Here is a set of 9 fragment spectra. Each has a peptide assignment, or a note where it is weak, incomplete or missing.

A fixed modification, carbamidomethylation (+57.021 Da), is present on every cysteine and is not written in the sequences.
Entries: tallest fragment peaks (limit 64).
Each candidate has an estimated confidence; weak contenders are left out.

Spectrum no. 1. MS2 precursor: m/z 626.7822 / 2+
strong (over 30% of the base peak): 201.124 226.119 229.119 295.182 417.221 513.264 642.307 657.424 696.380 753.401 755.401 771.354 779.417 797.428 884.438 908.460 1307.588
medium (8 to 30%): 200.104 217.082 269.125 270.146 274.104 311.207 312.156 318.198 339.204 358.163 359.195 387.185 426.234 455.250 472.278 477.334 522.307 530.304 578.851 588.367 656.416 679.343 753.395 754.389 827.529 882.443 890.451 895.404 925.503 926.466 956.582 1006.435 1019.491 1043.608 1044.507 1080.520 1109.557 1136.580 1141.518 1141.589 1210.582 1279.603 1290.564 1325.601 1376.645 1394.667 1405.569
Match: VEETS[Phospho]PLGNAR
Confidence: firm
Cleavages seen: 4 of 10
Explained peaks:
201.124: a2
229.119: b2
696.380: y7-H3PO4
417.221: y4
797.428: y8-H3PO4
926.466: y9-H3PO4
1006.435: y9-H2O
358.163: b3
530.304: y5
895.404: y8

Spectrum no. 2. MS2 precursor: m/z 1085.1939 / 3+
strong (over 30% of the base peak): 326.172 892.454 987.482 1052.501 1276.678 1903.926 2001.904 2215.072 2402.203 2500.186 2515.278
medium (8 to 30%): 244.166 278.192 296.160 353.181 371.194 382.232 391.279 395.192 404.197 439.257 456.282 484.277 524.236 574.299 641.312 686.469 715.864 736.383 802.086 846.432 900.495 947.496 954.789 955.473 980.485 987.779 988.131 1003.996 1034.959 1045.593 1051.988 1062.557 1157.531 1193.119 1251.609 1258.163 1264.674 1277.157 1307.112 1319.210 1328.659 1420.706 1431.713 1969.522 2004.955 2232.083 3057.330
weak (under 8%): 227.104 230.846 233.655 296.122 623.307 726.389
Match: VSEPVEIGIQVTPDEDDHLLS[Phospho]PTKGICPK
Confidence: good
Cleavages seen: 9 of 28
Explained peaks:
2402.203: y22-H3PO4
2500.186: y22
1903.926: y17-H3PO4
326.172: int EPV
2001.904: y17
2515.278: y23-H3PO4
2004.955: y18-H3PO4
2232.083: y20-H3PO4
900.495: y8
439.257: int PVEI
574.299: y5
404.197: y3
1051.988: y18++
1420.706: y26-H3PO4++
641.312: b6
244.166: y2
1258.163: y23-H3PO4++
736.383: b7-H2O
395.192: b4-H2O
846.432: y15-H3PO4++
715.864: y12++
623.307: b6-H2O

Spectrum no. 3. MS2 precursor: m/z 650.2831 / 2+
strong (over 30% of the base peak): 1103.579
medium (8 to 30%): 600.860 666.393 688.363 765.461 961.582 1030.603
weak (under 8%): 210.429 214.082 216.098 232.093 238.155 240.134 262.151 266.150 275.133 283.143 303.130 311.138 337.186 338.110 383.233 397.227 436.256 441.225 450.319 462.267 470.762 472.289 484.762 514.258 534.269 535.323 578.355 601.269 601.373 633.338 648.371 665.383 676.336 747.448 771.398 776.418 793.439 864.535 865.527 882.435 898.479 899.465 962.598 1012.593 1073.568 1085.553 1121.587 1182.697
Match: unidentified

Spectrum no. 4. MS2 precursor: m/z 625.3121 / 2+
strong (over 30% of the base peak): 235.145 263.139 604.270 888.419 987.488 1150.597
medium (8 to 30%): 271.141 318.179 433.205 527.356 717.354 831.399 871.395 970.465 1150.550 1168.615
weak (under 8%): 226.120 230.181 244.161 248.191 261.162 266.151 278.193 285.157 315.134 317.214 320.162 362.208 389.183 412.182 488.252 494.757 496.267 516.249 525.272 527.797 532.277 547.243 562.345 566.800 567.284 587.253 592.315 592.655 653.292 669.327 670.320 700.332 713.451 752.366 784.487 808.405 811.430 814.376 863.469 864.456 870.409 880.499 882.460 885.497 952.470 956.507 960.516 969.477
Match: unassigned

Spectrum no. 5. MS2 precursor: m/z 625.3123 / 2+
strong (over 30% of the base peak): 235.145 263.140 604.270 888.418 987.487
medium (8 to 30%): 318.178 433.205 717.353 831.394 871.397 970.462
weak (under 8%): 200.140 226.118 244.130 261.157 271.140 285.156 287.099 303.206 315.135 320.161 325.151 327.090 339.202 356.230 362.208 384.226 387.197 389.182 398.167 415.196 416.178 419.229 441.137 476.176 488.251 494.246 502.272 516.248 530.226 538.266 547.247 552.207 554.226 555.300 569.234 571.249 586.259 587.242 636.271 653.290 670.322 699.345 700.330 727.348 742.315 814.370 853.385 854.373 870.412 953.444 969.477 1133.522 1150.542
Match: unknown

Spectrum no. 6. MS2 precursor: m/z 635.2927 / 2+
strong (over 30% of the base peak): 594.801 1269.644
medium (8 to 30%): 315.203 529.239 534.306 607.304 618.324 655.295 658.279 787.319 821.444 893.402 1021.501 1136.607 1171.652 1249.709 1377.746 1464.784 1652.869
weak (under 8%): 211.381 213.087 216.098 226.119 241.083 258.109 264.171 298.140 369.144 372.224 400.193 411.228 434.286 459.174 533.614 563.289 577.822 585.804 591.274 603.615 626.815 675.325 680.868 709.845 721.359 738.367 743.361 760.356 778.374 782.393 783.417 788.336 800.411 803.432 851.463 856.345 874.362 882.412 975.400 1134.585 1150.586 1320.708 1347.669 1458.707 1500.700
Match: unidentified

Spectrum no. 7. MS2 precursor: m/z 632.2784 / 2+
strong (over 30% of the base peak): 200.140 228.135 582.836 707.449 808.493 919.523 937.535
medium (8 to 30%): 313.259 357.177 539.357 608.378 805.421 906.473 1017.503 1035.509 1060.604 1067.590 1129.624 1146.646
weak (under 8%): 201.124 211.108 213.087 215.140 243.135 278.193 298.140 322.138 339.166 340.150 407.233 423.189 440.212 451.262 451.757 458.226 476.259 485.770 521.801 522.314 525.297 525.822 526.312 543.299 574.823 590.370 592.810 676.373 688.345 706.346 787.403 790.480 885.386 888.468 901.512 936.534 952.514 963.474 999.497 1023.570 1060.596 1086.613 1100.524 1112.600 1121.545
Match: not identified

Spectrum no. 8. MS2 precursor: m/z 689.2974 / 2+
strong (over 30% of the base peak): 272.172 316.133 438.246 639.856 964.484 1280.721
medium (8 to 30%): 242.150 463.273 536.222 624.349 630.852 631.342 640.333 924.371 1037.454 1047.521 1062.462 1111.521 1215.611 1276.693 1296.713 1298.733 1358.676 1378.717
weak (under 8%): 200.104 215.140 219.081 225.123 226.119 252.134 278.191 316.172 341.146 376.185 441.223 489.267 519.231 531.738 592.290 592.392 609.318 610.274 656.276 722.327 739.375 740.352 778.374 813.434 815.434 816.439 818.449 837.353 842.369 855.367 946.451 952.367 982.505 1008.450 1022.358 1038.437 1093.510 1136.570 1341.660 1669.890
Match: unknown

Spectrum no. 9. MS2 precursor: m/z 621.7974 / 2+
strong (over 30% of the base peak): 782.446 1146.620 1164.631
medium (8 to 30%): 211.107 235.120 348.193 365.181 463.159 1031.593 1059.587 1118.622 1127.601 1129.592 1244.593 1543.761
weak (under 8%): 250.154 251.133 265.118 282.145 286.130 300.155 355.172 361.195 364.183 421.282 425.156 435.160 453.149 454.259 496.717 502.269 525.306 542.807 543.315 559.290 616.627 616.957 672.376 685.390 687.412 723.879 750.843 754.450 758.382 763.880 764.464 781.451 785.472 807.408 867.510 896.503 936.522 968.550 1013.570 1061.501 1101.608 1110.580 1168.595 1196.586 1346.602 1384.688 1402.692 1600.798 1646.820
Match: no reliable match

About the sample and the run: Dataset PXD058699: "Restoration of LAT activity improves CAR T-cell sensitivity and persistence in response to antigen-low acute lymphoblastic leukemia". The sample comes from Homo sapiens. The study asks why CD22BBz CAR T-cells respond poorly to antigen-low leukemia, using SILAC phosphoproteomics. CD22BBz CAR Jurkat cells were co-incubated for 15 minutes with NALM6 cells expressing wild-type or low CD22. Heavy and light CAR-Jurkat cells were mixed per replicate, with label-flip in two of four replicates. Protein cleavage by trypsin. Note that the instrument was Q Exactive HF-X. Processing: isotope clusters collapsed and converted to charge 1; other peaks left as measured.